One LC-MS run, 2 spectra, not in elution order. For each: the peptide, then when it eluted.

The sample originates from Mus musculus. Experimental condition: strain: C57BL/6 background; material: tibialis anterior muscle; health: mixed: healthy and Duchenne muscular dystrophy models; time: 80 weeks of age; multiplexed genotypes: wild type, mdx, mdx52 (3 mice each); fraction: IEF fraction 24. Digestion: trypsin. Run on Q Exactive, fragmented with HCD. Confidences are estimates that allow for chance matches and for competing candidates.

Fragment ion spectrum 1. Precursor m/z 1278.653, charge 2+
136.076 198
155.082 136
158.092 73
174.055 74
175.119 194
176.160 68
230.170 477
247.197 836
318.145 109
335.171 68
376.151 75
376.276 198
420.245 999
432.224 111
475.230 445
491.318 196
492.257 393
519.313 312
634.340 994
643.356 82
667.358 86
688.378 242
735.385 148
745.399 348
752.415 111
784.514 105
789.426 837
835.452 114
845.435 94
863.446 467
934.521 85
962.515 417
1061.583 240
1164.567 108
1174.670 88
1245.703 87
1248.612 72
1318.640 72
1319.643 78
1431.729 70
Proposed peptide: (tmt)-W(kyn)VDTQVVLAM(ox)PYDTPVPGYR (high, 90%)
Peak assignments:
| m/z | ion |
|---|---|
| 136.08 | immonium Y |
| 155.08 | PG internal |
| 158.09 | y1-17 |
| 175.12 | y1 |
| 230.17 | tag ion |
| 318.15 | PGY internal |
| 376.15 | PYD internal |
| 420.25 | b1 |
| 475.23 | y4-17 |
| 491.32 | a2 |
| 492.26 | y4 |
| 519.31 | b2 |
| 634.34 | b3 |
| 688.38 | y6 |
| 735.39 | b4 |
| 789.43 | y7 |
| 835.45 | a5 |
| 845.44 | b5-18 |
| 863.45 | b5 |
| 934.52 | a6 |
| 962.52 | b6 |
| 1061.58 | b7 |
| 1164.57 | y10 |
| 1174.67 | b8 |
| 1245.70 | b9 |
| 1318.64 | y12-64 |
| 1319.64 | y12-64 iso1 |
| 1431.73 | y13-64 |
Eluted at 55.6 min

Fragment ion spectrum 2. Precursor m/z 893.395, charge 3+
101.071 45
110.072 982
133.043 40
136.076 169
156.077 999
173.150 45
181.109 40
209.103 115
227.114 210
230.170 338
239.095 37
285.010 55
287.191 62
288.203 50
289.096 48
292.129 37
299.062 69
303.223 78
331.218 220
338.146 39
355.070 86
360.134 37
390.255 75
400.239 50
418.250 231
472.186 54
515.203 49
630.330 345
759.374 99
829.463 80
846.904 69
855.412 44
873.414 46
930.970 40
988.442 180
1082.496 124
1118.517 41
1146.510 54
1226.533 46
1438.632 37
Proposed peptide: (tmt)-TSPDENDSAYQVRPVC(cam)DC(cam)QAH (very high, 99%)
Peak assignments:
| m/z | ion |
|---|---|
| 101.07 | immonium Q |
| 110.07 | immonium H |
| 133.04 | immonium C(cam) |
| 136.08 | immonium Y |
| 156.08 | y1 |
| 209.10 | y2-18 |
| 227.11 | y2 |
| 230.17 | tag ion |
| 289.10 | C(cam)Q internal |
| 292.13 | YQ internal |
| 303.22 | a1 |
| 331.22 | b1 |
| 338.15 | y3-17 |
| 360.13 | C(cam)QA internal |
| 390.26 | a2 |
| 400.24 | b2-18 |
| 418.25 | b2 |
| 472.19 | PVC(cam)D internal |
| 515.20 | y4 |
| 630.33 | b4 |
| 759.37 | b5 |
| 846.90 | b13^2 |
| 855.41 | b6-18 |
| 873.41 | b6 |
| 988.44 | b7 |
| 1082.50 | b17^2 |
| 1118.52 | a9 |
| 1146.51 | b9 |
| 1226.53 | b19^2 |
Eluted at 27.9 min